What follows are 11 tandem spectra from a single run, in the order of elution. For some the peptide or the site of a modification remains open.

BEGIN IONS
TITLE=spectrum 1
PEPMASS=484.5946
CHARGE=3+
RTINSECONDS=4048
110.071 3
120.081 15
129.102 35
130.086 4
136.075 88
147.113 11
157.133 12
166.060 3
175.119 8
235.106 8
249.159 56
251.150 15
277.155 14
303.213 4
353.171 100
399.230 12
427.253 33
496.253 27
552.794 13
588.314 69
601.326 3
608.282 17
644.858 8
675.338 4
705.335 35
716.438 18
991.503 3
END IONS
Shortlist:
  YLALGMKNEEKR, 85%
  YIALGMKNEEKR, 10%
Observed mass: 1450.762 Da
Stretches of unproven order: G5-K7, N8-E10
Assignments (first sequence): [(136.075, "Imm-Y"), (588.314, "y10(2+)"), (249.159, "a2"), (496.253, "y8(2+)"), (277.155, "b2"), (552.794, "y9(2+)"), (644.858, "y11(2+)"), (175.119, "y1"), (675.338, "y5"), (303.213, "y2"), (991.503, "y8")]

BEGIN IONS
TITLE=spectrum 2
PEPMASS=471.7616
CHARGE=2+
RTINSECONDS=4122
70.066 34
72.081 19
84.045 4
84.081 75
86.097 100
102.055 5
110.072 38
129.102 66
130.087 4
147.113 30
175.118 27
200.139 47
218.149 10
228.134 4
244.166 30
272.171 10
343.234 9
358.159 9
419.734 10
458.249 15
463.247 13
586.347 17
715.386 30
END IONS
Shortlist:
  NLEKWPR, 99%
Observed mass: 941.509 Da
Stretches of unproven order: N1-L2
Assignments: [(86.097, "Imm-L/I"), (84.081, "Imm-K-17"), (200.139, "a2"), (70.066, "Imm-P"), (715.386, "y5"), (175.118, "y1"), (586.347, "y4"), (458.249, "y3"), (463.247, "parent-17(2+)"), (272.171, "y2"), (102.055, "Imm-E"), (84.045, "Imm-E-18"), (228.134, "b2")]

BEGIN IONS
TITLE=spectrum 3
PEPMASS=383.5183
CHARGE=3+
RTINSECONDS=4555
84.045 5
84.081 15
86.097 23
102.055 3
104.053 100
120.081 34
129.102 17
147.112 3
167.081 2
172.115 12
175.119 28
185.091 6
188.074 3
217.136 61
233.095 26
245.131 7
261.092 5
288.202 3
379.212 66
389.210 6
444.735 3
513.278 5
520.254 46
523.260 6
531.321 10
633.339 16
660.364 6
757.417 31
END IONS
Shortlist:
  MEMPEDKIR, 99%
Observed mass: 1147.533 Da
Stretches of unproven order: M1-E2, D6-K7
Assignments: [(104.053, "Imm-M"), (379.212, "y6(2+)"), (757.417, "y6"), (175.119, "y1"), (233.095, "a2"), (86.097, "Imm-L/I"), (84.081, "Imm-K-17"), (531.321, "y4"), (660.364, "y5"), (261.092, "b2"), (84.045, "Imm-E-18"), (102.055, "Imm-E"), (444.735, "y7(2+)"), (288.202, "y2")]

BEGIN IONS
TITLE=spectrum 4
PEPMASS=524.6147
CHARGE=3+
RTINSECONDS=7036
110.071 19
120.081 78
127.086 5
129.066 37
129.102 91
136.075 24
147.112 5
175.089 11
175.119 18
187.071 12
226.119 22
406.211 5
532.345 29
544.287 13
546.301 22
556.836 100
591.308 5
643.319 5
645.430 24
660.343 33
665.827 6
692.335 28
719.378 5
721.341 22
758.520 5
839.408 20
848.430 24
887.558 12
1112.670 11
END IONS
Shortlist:
  AGESDPQEIIASVKK, 99%
Observed mass: 1570.822 Da
Stretches of unproven order: A1-G2, E3-D5, P6-Q7, A11-K14
Assignments: [(556.836, "y10(2+)"), (129.102, "y1-18"), (129.066, "b2"), (532.345, "y5"), (645.430, "y6"), (887.558, "y8"), (1112.670, "y10"), (147.112, "y1"), (758.520, "y7")]

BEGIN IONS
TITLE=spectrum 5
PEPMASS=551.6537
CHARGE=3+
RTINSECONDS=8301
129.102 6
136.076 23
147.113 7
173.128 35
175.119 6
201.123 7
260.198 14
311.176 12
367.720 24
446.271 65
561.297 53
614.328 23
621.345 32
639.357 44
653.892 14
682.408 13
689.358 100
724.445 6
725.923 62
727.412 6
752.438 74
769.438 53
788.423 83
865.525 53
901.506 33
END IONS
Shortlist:
  GRGPVATILVQDGTLR, 90%
Observed mass: 1651.939 Da
Stretches of unproven order: G1-T7, G13-L15
Assignments: [(689.358, "y6"), (788.423, "y7"), (752.438, "b8"), (446.271, "y4"), (865.525, "b9"), (561.297, "y5"), (639.357, "b7"), (901.506, "y8"), (621.345, "b7-18"), (367.720, "b8-18(2+)"), (311.176, "b7-18(2+)"), (724.445, "a8"), (175.119, "y1")]

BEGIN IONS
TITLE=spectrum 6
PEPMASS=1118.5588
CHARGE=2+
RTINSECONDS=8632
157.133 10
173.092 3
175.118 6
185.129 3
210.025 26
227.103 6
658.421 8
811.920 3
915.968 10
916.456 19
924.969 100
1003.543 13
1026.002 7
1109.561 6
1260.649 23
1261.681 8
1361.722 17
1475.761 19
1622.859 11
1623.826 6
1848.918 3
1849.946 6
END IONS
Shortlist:
  AISDPEFNTGTVETDKELLR selected as M+1, 90%
Observed mass: 2235.103 Da (M+1 peak)
Stretches of unproven order: A1-I2, S3-D4, P5-E6, T9-V12, E13-D15, K16-L19
Assignments: [(924.969, "y16(2+)"), (1475.761, "y13"), (916.456, "y16-17(2+)"), (1361.722, "y12"), (1003.543, "y8"), (157.133, "a2"), (915.968, "y16-18(2+)"), (658.421, "y5"), (1026.002, "y18(2+)"), (227.103, "internal PE"), (175.118, "y1"), (1848.918, "y16"), (811.920, "y14(2+)"), (185.129, "b2")]

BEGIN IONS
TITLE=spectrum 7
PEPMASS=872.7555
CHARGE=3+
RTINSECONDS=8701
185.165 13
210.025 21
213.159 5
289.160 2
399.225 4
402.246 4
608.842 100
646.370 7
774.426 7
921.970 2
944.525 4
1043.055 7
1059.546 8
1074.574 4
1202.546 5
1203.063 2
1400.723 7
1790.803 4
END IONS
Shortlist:
  VIEGIEGKPEGMAC[+57.0215]ADNAQMLINR, 90%
Observed mass: 2615.245 Da
Stretches of unproven order: V1-I2, E3-G4, I5-K8, P9-A18, M20-L21, N23-R24
Assignments: [(185.165, "a2"), (774.426, "y6"), (646.370, "y5"), (213.159, "b2"), (1202.546, "y22(2+)"), (399.225, "b4"), (402.246, "y3"), (1790.803, "y16"), (289.160, "y2")]

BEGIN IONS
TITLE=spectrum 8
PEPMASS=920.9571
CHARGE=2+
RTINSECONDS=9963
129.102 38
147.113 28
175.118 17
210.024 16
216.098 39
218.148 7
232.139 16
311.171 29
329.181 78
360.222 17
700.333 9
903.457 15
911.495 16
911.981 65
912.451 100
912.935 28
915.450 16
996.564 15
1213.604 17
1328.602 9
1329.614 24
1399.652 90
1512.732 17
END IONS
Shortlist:
  QSLIADMDDHELLAAAK, 50%
  QSLIADMDDHEILAAAK, 50%
Observed mass: 1839.900 Da
Assignments (first sequence): [(912.451, "parent-17(2+)"), (1399.652, "y13"), (329.181, "b3"), (216.098, "b2"), (129.102, "y1-18"), (311.171, "b3-18"), (147.113, "y1"), (360.222, "y4"), (1512.732, "y14"), (1213.604, "y11"), (1328.602, "y12"), (700.333, "y13(2+)"), (218.148, "y2")]

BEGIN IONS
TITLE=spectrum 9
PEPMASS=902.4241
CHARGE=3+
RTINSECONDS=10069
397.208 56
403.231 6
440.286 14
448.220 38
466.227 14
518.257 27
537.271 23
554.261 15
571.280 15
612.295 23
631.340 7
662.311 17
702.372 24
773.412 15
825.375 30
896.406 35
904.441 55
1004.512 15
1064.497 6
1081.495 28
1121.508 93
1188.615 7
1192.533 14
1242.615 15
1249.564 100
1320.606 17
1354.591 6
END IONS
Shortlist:
  ASNQGIPVILDDQSDAGQAYSDAVDR, 60%
  other, 40%
Observed mass: 2704.250 Da
Assignments: [(1249.564, "y12-18"), (896.406, "y8"), (825.375, "y7"), (1081.495, "y10"), (662.311, "y6"), (554.261, "b6-17"), (571.280, "b6"), (1354.591, "y13")]

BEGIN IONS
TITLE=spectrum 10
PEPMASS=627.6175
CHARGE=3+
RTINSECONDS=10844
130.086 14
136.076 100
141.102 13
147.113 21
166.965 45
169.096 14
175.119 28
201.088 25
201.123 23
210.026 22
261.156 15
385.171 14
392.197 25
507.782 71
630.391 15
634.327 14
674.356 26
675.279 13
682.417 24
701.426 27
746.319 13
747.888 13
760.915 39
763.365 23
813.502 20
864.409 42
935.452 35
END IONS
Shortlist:
  NNM[+15.9949]VEAAAEATEELMNK, 99%
Observed mass: 1879.831 Da
Stretches of unproven order: N1-A6, A8-E9, E13-L14
Assignments: [(864.409, "y7"), (935.452, "y8"), (392.197, "y3"), (763.365, "y6"), (147.113, "y1"), (261.156, "y2"), (634.327, "y5"), (130.086, "y1-17"), (746.319, "b7"), (675.279, "b6")]

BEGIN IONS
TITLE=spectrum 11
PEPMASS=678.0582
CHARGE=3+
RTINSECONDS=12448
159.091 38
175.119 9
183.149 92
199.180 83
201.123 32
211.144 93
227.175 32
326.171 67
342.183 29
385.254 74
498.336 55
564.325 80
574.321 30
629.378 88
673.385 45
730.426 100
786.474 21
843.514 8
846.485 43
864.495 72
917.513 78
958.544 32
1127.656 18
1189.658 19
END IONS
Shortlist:
  LLVGGHTSVPLDLTMIPLR, 99%
Observed mass: 2031.153 Da
Stretches of unproven order: V3-V9, P10-L11, P17-L18
Assignments: [(730.426, "y6"), (211.144, "internal PL"), (183.149, "internal PL-28"), (629.378, "y5"), (199.180, "a2"), (385.254, "y3"), (864.495, "b9"), (326.171, "internal PLD"), (498.336, "y4"), (846.485, "b9-18"), (958.544, "y8"), (227.175, "b2"), (342.183, "internal MIP"), (1189.658, "b12"), (175.119, "y1"), (843.514, "y7")]

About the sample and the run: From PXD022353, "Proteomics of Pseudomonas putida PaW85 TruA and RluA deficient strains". The origin of the sample is Pseudomonas putida KT2440. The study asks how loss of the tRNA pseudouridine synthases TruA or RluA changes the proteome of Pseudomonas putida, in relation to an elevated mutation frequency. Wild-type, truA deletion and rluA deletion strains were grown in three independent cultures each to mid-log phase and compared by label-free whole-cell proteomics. Proteins were proteolysed with trypsin. The data come from LTQ Orbitrap XL.